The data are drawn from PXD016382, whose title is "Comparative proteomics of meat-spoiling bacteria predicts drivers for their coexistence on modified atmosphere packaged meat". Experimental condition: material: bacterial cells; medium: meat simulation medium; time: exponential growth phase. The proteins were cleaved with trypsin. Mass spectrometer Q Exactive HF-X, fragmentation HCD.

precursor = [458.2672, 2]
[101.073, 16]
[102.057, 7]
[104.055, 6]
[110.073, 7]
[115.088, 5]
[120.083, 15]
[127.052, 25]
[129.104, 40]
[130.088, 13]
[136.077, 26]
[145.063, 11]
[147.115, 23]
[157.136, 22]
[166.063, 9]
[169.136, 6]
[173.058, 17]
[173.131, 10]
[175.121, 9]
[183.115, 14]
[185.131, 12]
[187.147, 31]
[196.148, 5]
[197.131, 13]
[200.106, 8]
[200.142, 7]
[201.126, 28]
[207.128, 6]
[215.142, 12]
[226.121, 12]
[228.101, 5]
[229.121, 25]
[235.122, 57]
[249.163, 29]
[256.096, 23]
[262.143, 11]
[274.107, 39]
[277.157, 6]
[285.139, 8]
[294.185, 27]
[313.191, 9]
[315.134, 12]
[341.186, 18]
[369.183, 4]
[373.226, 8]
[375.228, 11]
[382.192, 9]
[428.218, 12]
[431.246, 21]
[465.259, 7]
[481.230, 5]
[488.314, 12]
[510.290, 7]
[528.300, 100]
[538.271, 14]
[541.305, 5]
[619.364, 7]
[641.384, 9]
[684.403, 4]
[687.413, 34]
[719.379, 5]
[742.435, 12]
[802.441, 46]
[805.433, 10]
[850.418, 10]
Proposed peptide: IDAQLLDK
Est. probability: 0.99
Calculated mass: 914.5073 Da; Mass error: +13.7 ppm; Intensity explained: 29%; Bonds covered: 6 of 7; Protein: o-succinylbenzoate synthase (menC, A0A9Q3XVE0); Position in protein: 168-175; Taxon: Leuconostoc gasicomitatum
Peak annotations: 101.073 immonium Q; 129.104 y1-H2O+; 130.088 y1-NH3+; 147.115 y1+; 201.126 a2+; 229.121 b2+; 262.143 y2+; 313.191 internal AQL; 315.134 internal DAQ; 375.228 y3+; 428.218 b4+; 488.314 y4+; 541.305 b5+; 687.413 y6+; 802.441 y7+